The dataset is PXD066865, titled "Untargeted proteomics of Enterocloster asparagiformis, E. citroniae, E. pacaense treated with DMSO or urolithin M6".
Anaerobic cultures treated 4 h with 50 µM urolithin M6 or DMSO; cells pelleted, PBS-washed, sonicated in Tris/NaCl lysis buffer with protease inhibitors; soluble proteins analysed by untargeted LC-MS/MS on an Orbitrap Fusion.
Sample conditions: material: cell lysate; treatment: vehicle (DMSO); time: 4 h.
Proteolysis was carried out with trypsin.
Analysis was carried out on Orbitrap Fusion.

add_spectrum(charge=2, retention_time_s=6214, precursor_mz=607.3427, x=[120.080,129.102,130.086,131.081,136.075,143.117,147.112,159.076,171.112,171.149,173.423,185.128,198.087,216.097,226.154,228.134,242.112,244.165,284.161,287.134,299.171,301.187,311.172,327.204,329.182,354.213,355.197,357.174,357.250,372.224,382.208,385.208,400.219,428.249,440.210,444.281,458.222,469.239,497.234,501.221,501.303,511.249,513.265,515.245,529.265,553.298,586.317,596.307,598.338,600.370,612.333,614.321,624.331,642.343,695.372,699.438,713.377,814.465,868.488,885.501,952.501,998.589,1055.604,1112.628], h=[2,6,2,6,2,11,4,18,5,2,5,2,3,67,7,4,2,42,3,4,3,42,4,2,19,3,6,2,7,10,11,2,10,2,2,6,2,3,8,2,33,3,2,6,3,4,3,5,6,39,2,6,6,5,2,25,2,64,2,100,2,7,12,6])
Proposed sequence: TGGLADVVGSLPK
Confidence: confident, 99%
Modifications: none; Elemental formula: C53H92N14O18; Monoisotopic mass: 1212.6714 Da; Mass error: -0.5 ppm; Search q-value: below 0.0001; Neutral mass: 1212.671 Da
Fragment matches: 129.102 y1-18, 130.086 y1-17, 131.081 a2, 143.117 GL-28 internal, 147.112 y1, 159.076 b2, 171.112 GL internal, 185.128 LA internal, 198.087 b3-18, 216.097 b3, 226.154 y2-18, 228.134 GGL internal, 244.165 y2, 299.171 GGLA internal, 301.187 a4, 311.172 b4-18, 329.182 b4, 355.197 GSLP internal, 357.174 GLAD internal, 357.250 y3, 372.224 a5, 382.208 b5-18, 385.208 ADVV internal, 400.219 b5, 444.281 y4, 497.234 b6-18, 501.303 y5, 515.245 b6, 596.307 b7-18, 598.338 parent-18(2+), 600.370 y6, 695.372 b8-18, 699.438 y7, 713.377 b8, 814.465 y8, 885.501 y9, 952.501 b11-18, 998.589 y10, 1055.604 y11, 1112.628 y12